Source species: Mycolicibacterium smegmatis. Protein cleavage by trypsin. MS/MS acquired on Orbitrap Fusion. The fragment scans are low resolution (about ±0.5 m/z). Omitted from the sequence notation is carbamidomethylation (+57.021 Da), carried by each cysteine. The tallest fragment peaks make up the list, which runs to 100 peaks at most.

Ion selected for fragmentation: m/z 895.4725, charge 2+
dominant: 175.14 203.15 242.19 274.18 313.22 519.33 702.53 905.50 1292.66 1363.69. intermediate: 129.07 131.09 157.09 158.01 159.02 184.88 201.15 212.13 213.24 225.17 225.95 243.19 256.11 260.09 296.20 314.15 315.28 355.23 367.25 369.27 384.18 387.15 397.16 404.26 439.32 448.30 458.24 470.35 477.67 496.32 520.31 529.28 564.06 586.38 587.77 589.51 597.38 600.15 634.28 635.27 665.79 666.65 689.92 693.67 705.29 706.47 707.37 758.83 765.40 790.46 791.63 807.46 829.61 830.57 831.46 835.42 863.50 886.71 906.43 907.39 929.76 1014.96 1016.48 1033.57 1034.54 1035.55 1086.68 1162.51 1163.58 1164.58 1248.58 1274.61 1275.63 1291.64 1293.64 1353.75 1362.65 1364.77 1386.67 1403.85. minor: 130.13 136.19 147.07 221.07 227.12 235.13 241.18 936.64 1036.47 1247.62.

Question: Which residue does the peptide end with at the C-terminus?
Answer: Arginine (R)

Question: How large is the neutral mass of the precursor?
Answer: 1788.930 Da; that is (m/z − 1.00728) times 2.

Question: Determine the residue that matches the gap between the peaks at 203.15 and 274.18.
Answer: The gap amounts to 71.03; the matching residue is alanine (A) at residue mass 71.04.

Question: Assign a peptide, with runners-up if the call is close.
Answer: MAALPEQIEPGAGRPPR (99%)

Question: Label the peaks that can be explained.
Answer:
b3: 274.18
y13^2+: 702.53
y1 or a2: 175.14
b2: 203.15
y3 or b4-H2O: 369.27
y8: 807.46
b3-H2O: 256.11
y11^2+: 589.51
y1-H2O: 157.09
y8-NH3: 790.46
precursor-H2O^2+: 886.71
b4: 387.15
y8^2+: 404.26
y13: 1403.85
y8-NH3 13C: 791.63
b13-NH3: 1248.58
y9: 936.64
b13-H2O: 1247.62

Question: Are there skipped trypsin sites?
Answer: There are none.